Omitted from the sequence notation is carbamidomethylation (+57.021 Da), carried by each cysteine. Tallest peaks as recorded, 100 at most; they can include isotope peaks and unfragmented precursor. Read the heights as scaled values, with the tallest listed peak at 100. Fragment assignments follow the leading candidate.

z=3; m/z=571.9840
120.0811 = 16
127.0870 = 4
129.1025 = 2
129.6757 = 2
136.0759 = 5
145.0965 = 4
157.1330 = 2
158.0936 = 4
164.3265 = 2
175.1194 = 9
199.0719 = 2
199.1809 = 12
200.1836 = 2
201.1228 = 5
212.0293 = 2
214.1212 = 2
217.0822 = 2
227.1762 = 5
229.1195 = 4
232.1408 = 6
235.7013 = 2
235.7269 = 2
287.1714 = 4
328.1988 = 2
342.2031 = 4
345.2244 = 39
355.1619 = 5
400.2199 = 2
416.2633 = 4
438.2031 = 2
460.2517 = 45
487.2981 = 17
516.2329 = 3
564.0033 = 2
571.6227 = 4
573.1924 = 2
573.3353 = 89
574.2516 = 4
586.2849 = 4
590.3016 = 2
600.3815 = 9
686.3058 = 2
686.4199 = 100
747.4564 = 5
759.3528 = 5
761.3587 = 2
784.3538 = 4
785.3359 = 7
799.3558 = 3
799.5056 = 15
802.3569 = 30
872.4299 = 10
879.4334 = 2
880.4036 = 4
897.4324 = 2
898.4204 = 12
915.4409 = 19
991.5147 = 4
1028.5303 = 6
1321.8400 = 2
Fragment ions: 175.12 y1, 232.14 y2, 345.22 y3, 460.25 y4, 287.17 y5^2, 686.42 y6, 799.51 y7, 229.12 b2, 400.22 b3, 586.28 b5, 802.36 b7, 915.44 b8, 1028.53 b9, 158.09 y1-NH3, 328.20 y3-NH3, 784.35 b7-H2O, 785.34 b7-NH3, 897.43 b8-H2O, 898.42 b8-NH3, 201.12 a2, 199.07 int TD-H2O, 199.18 int LI-CO, 217.08 int TD, 227.18 int LI, 342.20 int DLI, 200.18 int LI-CO iso1
Ranked matches: {"LDK[Carbamyl]GETDLILIDLGR": "probable"}
PTMs: carbamylation on K3
Molecular formula: C74H128N20O26
Monoisotopic mass: 1712.9309 Da
Precursor mass error: -0.4 ppm
Share of listed intensity explained: 61%
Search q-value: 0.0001
Observed mass: 1712.930 Da

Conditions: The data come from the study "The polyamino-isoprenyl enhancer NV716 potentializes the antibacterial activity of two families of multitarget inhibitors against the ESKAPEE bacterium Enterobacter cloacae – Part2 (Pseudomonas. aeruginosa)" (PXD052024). Sample source (organism): Pseudomonas aeruginosa BWHPSA046. Lysate (1 mg/mL) incubated with CyC32yne 200 µM or DMSO overnight; click reaction with desthiobiotin-PEG3-azide; acetone precipitation; streptavidin enrichment; in-gel trypsin digestion; nanoLC-MS/MS on Q Exactive Plus (HCD). Recorded for this sample: strain: PAO1; material: total cell lysate; extract: streptavidin enrichment of desthiobiotin-clicked proteins. The digestion used trypsin. The peptides were measured on Q Exactive Plus. Fragment m/z values are singly charged equivalents where a charge could be assigned, and as recorded otherwise.